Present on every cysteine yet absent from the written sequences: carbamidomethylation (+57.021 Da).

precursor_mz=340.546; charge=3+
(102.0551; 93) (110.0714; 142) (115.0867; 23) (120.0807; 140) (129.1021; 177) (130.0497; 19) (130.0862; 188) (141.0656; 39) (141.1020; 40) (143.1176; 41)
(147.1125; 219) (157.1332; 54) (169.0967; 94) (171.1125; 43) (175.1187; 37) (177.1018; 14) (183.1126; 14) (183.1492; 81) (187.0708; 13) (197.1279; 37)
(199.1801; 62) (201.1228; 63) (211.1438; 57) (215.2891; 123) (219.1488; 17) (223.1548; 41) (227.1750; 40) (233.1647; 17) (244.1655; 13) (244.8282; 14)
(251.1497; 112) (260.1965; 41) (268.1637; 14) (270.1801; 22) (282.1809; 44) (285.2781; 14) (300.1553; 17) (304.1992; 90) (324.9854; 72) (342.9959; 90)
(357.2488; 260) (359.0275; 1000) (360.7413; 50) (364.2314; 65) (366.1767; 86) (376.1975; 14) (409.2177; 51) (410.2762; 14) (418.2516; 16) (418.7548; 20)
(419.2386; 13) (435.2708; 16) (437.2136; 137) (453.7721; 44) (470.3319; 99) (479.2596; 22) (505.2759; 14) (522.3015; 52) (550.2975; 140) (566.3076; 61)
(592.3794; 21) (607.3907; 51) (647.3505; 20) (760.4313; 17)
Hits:
#1 IADLHLPLK	0.50
#2 IADLHLPIK	0.50
Observed mass: 1018.616 Da
Fragment matches (first sequence): 147.1125 y1 | 260.1965 y2 | 357.2488 y3 | 470.3319 y4 | 607.3907 y5 | 304.1992 y5²⁺ | 360.7413 y6²⁺ | 418.2516 y7²⁺ | 453.7721 y8²⁺ | 300.1553 b3 | 550.2975 b5 | 760.4313 b7 | 129.1021 y1-H2O | 130.0862 y1-NH3 | 157.1332 a2 | 522.3015 a5 | 364.2314 int(LHL) | 366.1767 int(DLH) | 437.2136 int(ADLH) | 479.2596 int(DLHL) | 110.0714 H immonium

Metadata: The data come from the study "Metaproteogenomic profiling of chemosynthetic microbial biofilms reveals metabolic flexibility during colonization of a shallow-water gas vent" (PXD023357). Experimental condition: organism: microbial mat metagenome (Epsilon- and Gammaproteobacteria); material: filamentous microbial biofilm; setting: shallow-water marine gas vent, about 3 m depth; extract: total protein, Laemmli buffer and urea, in-gel trypsin digest; method: label-free nanoLC-MS/MS, C18, Q Exactive HF, data-dependent acquisition. Proteins were proteolysed with trypsin.